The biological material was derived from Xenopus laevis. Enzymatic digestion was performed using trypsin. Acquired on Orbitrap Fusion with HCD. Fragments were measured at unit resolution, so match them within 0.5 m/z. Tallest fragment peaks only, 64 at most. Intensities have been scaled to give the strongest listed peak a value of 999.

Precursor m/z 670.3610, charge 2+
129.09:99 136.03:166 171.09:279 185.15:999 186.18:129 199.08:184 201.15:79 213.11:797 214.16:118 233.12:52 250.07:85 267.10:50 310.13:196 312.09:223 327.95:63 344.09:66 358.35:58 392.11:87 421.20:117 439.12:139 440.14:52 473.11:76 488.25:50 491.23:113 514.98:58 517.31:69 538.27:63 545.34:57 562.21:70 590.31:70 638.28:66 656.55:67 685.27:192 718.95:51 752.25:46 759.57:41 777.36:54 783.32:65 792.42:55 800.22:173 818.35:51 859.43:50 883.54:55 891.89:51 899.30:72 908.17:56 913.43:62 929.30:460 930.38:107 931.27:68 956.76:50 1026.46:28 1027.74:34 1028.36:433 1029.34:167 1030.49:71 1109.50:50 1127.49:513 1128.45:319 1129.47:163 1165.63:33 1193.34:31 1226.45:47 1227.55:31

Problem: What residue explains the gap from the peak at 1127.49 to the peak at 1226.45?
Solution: The two peaks differ by 98.96; this matches valine (V), residue mass 99.07.

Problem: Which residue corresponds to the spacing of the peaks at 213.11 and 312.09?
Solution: The difference is 98.98, which corresponds to valine (V), residue mass 99.07.

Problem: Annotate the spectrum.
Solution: y1-H2O 129.09 | immonium Y 136.03 | a2 185.15 | b2 213.11 | y2 310.13 | b3 312.09 | y3-H2O 421.20 | y3 439.12 | y3 isotope 440.14 | y4 538.27 | b6-NH3 638.28 | y5 685.27 | y6-NH3 783.32 | y6 800.22 | b8-H2O 883.54 | y7 929.30 | y7 isotope 930.38 | y8 1028.36 | y8 isotope 1029.34 | b9 1030.49 | y9-H2O 1109.50 | y9 1127.49 | y9 isotope 1128.45 | y10 1226.45 | y10 isotope 1227.55

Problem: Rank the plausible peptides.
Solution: LVVVEDFVEYK
Reliability: almost certain